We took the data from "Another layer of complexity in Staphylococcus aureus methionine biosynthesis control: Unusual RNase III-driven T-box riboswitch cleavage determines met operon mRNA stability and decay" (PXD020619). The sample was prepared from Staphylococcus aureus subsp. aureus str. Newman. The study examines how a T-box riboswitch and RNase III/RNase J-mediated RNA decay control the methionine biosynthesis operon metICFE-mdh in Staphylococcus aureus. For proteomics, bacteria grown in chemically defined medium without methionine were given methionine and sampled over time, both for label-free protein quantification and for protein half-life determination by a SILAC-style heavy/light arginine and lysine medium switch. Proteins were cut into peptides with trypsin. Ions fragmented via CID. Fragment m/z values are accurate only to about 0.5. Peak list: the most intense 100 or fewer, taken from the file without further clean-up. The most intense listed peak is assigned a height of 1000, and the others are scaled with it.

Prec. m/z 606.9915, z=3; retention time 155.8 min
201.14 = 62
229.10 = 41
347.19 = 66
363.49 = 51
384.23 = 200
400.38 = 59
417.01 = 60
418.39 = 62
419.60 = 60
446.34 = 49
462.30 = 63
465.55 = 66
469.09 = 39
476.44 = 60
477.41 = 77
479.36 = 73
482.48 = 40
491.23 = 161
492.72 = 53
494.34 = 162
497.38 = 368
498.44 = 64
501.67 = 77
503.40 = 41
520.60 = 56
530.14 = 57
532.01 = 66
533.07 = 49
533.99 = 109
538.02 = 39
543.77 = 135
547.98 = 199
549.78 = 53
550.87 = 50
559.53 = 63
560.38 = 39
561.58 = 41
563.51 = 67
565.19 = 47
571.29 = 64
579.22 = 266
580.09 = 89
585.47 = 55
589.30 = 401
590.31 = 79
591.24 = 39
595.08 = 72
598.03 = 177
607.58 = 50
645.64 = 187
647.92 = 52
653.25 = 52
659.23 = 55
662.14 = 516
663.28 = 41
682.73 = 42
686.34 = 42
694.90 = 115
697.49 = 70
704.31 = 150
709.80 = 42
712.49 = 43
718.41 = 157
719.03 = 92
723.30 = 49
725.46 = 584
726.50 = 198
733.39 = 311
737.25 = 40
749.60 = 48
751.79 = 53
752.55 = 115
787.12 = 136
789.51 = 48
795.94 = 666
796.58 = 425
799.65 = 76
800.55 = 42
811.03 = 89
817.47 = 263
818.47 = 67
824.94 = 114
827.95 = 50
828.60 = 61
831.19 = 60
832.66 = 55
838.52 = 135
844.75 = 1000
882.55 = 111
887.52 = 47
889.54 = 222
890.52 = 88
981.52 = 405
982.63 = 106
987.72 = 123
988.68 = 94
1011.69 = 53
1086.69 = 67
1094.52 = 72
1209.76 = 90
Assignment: DISDVTK(+8)DVIDILDHL
Match confidence: firm
Modifications: a heavy SILAC label on K7 | Theoretical neutral mass: 1817.9502 Da | Precursor error: +1.4 ppm | Protein: Adenylate kinase (adk, P65201) | Taxon: Staphylococcus aureus | Residues the ladder does not order: D1-I2, K7-D8, D14-H15
Annotation:
201.14 a2
229.10 b2
384.23 y3
491.23 b9^2+
497.38 y4
498.44 y4 iso1
547.98 b10^2+
595.08 y10^2+
645.64 y11^2+
662.14 b12^2+
694.90 y12^2+
718.41 b13^2+
725.46 y6
726.50 y6 iso1
752.55 y13^2+
787.12 y14-H2O^2+
795.94 y14^2+
838.52 y7
844.75 b15^2+
882.55 b8
981.52 b9
982.63 b9 iso1
1209.76 b11